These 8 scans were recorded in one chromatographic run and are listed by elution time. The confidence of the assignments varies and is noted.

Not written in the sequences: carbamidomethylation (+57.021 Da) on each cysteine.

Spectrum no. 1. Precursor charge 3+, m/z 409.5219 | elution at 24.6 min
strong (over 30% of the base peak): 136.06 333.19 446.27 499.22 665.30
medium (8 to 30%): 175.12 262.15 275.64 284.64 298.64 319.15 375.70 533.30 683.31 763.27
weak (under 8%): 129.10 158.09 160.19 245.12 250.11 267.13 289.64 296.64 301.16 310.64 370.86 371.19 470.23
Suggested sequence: SGRES[Phospho]PSLASR
Assignment confidence: 0.98
Could also be: none
Modifications: phosphorylation on S5 | Molecular formula: C45H80N17O21P | Calculated mass: 1225.5452 Da | Error: -1.1 ppm | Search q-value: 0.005 | Peptide ends: one end was not made by the enzyme
Interpreted peaks: 333.19 = y3, 446.27 = y4, 499.22 = b5-H3PO4, 533.30 = y5, 175.12 = y1, 683.31 = b7-H3PO4, 298.64 = b6-H3PO4²⁺, 763.27 = b7-H2O, 262.15 = y2, 245.12 = y2-NH3, 158.09 = y1-NH3, 301.16 = b3

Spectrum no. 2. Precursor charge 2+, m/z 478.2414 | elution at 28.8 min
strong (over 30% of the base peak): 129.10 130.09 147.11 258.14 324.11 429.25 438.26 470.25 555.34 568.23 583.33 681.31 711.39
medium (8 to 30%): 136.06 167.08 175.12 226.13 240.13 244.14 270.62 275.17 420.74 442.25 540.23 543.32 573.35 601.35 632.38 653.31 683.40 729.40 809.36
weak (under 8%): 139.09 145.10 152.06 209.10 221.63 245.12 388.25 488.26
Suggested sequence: RS[Phospho]PFLQK
Assignment confidence: 0.98
Could also be: none
Modifications: phosphorylation on S2 | Molecular formula: C40H67N12O13P | Calculated mass: 954.4688 Da | Error: -0.6 ppm | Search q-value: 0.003 | Peptide ends: one end was not made by the enzyme
Interpreted peaks: 429.25 = parent-H3PO4²⁺, 129.10 = y1-H2O, 568.23 = b4, 711.39 = b6-H3PO4, 324.11 = b2, 147.11 = y1, 583.33 = b5-H3PO4, 681.31 = b5, 258.14 = y2-NH3, 470.25 = b4-H3PO4, 130.09 = y1-NH3, 540.23 = a4, 653.31 = a5, 632.38 = y5, 226.13 = b2-H3PO4, 809.36 = b6, 275.17 = y2, 388.25 = y3

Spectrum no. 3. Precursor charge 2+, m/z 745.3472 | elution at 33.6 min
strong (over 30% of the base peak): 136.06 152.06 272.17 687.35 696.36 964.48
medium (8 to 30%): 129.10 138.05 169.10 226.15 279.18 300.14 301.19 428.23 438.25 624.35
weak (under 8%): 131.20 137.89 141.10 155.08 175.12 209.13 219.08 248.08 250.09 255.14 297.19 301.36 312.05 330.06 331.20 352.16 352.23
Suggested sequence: KPAMPQDSVPS[Phospho]PR
Assignment confidence: 0.98
Could also be: none
Modifications: phosphorylation on S11 | Molecular formula: C60H101N18O22PS | Calculated mass: 1488.6796 Da | Error: +0.2 ppm | Peptide ends: one end was not made by the enzyme
Interpreted peaks: 696.36 = parent-H3PO4²⁺, 964.48 = y9-H3PO4, 272.17 = y2, 438.25 = y4-H3PO4, 428.23 = b4, 624.35 = y6-H3PO4, 300.14 = internal PAM, 279.18 = b3-H2O, 226.15 = b2, 169.10 = internal PA, 175.12 = y1, 297.19 = b3, 255.14 = y2-NH3, 209.13 = b2-NH3, 141.10 = internal PA-CO

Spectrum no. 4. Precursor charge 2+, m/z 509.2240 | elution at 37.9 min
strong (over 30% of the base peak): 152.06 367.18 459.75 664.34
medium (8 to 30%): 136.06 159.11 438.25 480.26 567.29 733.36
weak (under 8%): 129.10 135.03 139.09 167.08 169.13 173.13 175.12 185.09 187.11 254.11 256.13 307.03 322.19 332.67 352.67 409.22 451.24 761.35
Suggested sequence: SVS[Phospho]PSASFR
Assignment confidence: 0.99
Could also be: none
Modifications: phosphorylation on S3 | Molecular formula: C40H65N12O17P | Calculated mass: 1016.4328 Da | Error: +0.6 ppm | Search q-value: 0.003 | Peptide ends: one end was not made by the enzyme
Interpreted peaks: 367.18 = y7-H3PO4²⁺, 664.34 = y6, 159.11 = a2, 733.36 = y7-H3PO4, 567.29 = y5, 480.26 = y4, 175.12 = y1, 409.22 = y3, 187.11 = b2, 256.13 = b3-H3PO4, 332.67 = y6²⁺, 322.19 = y2, 185.09 = internal PS, 167.08 = internal PS-H2O

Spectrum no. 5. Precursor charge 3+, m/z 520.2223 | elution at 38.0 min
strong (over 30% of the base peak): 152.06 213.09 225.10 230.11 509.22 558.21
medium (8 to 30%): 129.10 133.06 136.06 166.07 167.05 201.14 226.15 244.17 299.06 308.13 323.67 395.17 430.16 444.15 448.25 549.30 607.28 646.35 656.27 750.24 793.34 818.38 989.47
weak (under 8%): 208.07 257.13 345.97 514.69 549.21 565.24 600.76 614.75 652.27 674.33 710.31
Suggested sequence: SHT[Phospho]SEGAHLDITPN
Assignment confidence: 0.50
Could also be: SHTS[Phospho]EGAHLDITPN 0.50
Interpreted peaks for the first candidate: 558.21 = b10²⁺, 230.11 = y2, 225.10 = b2, 509.22 = b10-H3PO4²⁺, 213.09 = y2-NH3, 444.15 = b8²⁺, 395.17 = b4-H3PO4, 656.27 = b12-H2O²⁺, 133.06 = y1, 308.13 = b3-H3PO4, 750.24 = b7, 549.21 = b10-H2O²⁺, 614.75 = b11²⁺, 652.27 = b7-H3PO4

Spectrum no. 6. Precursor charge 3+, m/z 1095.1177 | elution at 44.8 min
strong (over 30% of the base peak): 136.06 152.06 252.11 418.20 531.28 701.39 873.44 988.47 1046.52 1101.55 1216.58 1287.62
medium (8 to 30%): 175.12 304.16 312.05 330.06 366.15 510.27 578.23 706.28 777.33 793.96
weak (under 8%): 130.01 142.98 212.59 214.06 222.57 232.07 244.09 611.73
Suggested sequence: NHNPDQADTDNNGEGDACAADIDGDGILNER
Assignment confidence: 0.99
Could also be: none
Modifications: only the fixed ones | Molecular formula: C127H195N43O58S | Calculated mass: 3282.3352 Da | Error: -1.2 ppm | Peptide ends: one end was not made by the enzyme
Interpreted peaks: 988.47 = y9, 701.39 = y6, 873.44 = y8, 1216.58 = y11, 1287.62 = y12, 1101.55 = y10, 252.11 = b2, 531.28 = y4, 418.20 = y3, 777.33 = b7, 366.15 = b3, 304.16 = y2, 706.28 = b6, 175.12 = y1, 578.23 = b5, 244.09 = internal DQ, 232.07 = internal AC

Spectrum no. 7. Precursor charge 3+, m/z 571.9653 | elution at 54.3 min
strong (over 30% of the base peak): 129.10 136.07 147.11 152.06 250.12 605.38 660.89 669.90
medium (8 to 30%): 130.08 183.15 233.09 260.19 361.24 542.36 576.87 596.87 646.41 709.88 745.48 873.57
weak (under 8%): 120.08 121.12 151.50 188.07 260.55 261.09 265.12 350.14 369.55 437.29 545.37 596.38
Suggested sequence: NYEGS[Phospho]PIKVTLATLK
Assignment confidence: 0.99
Could also be: none
Modifications: phosphorylation on S5 | Molecular formula: C74H125N18O26P | Calculated mass: 1712.8750 Da | Error: -0.5 ppm | Peptide ends: one end was not made by the enzyme
Interpreted peaks: 605.38 = y12-H3PO4²⁺, 250.12 = a2, 129.10 = y1-H2O, 147.11 = y1, 669.90 = y13-H3PO4²⁺, 745.48 = y7, 646.41 = y6, 873.57 = y8, 542.36 = y10²⁺, 709.88 = y13-H2O²⁺, 576.87 = y11-H3PO4²⁺, 130.08 = y1-NH3, 361.24 = y3, 260.19 = y2, 437.29 = y8²⁺, 545.37 = y5, 261.09 = b2-NH3

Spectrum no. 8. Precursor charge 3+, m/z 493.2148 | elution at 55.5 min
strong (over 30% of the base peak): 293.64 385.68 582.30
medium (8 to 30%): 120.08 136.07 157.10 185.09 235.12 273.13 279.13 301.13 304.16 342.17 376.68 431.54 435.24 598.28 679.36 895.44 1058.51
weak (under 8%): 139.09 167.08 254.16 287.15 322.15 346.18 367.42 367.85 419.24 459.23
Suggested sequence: SPHYFS[Phospho]PFRPY
Assignment confidence: 0.99
Could also be: none
Modifications: phosphorylation on S6 | Molecular formula: C69H89N16O19P | Calculated mass: 1476.6228 Da | Error: -0.1 ppm | Peptide ends: one end was not made by the enzyme
Interpreted peaks: 582.30 = y4, 895.44 = y7-H3PO4, 301.13 = internal HY, 435.24 = y3, 1058.51 = y8-H3PO4, 157.10 = a2, 120.08 = F immonium, 679.36 = y5, 279.13 = y2, 235.12 = internal PH, 185.09 = b2, 598.28 = y9-H3PO4²⁺, 273.13 = internal HY-CO, 322.15 = b3, 254.16 = internal RP, 167.08 = b2-H2O

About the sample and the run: The biological material was derived from Homo sapiens. The sample: material: cancer cell line. The digesting enzyme was trypsin. Acquisition instrument: Q Exactive Plus.